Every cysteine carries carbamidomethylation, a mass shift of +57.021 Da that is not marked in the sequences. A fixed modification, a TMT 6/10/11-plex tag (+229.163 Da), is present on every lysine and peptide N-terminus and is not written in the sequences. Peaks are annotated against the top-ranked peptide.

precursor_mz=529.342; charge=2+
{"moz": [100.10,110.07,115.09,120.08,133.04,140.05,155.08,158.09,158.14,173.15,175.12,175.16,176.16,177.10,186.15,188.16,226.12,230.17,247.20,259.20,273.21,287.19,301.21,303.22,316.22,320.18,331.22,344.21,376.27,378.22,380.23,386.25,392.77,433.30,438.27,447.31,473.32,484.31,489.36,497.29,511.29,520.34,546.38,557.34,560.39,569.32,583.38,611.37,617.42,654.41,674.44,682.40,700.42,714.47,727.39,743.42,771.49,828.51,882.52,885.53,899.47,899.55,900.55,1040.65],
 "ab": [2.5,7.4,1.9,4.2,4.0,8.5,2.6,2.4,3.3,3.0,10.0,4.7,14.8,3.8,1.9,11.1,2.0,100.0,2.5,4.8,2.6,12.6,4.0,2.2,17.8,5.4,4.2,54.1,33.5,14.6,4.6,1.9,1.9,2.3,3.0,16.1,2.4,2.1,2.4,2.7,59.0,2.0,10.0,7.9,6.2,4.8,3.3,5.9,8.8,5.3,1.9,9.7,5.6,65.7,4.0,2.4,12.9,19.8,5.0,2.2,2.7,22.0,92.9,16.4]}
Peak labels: 376.27 -> y1 +K, 447.31 -> y2 +A, 714.47 -> y5 +LGP, 771.49 -> y6 +G, 386.25 -> y6^2+, 287.19 -> b1 +G, 344.21 -> b2 +G, 611.37 -> b5 +LGP, 682.40 -> b6 +A, 583.38 -> y4-H2O, 259.20 -> a1, 316.22 -> a2, 654.41 -> a6, 520.34 -> p-H2O^2+, 226.12 -> GPA internal, 230.17 -> cleaved tag
What it could be:
1. GGLGPAK, probability 0.65
Neutral mass: 1056.669 Da

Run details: Origin (species): Nematostella vectensis. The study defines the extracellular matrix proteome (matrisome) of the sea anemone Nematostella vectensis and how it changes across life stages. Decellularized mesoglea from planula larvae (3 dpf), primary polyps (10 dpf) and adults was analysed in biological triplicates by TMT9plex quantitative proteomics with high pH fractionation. Experimental condition: material: decellularized mesoglea (extracellular matrix). Protein digestion was performed with trypsin. Acquired on Q Exactive.